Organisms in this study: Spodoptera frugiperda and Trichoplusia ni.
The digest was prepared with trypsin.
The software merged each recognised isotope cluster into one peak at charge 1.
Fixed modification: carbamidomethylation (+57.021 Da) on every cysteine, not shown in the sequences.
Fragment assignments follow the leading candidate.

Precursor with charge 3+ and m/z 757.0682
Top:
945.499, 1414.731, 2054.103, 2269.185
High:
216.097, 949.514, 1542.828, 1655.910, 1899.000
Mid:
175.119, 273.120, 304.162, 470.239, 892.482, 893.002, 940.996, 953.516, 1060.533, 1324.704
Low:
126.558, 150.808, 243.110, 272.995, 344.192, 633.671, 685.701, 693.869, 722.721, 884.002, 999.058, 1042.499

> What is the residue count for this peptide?
Peptide length = 20 residues.

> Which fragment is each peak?
175.119 -> y1, 304.162 -> y2, 945.499 -> y8, 1060.533 -> y9, 1414.731 -> y12, 1542.828 -> y13, 1655.910 -> y14, 892.482 -> y15^2, 949.514 -> y16^2, 999.058 -> y17^2, 2054.103 -> y18, 216.097 -> b2, 273.120 -> b3, 1324.704 -> b12, 940.996 -> y16-NH3^2, 2269.185 -> prec, 243.110 -> NQ internal, 470.239 -> PTRN[Deamidated] internal

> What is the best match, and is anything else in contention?
SQGVNQLKPTRN[Deamidated]LQSIAEER, 0.95

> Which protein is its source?
Ribosomal protein L15 (LOC118269625, Q8I9V9, Spodoptera frugiperda), residues 86 to 105; the same sequence is also encoded elsewhere (other genes: 1).

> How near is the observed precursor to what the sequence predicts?
Error +0.2 ppm vs. calculated m/z 757.0680.

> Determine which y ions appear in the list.
y1, y2, y8, y9, y12, y13, y14, y15, y16, y17 and y18.

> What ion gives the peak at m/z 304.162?
m/z 304.162 is identified as y2, representing the last 2 residues (ER), charge 1+.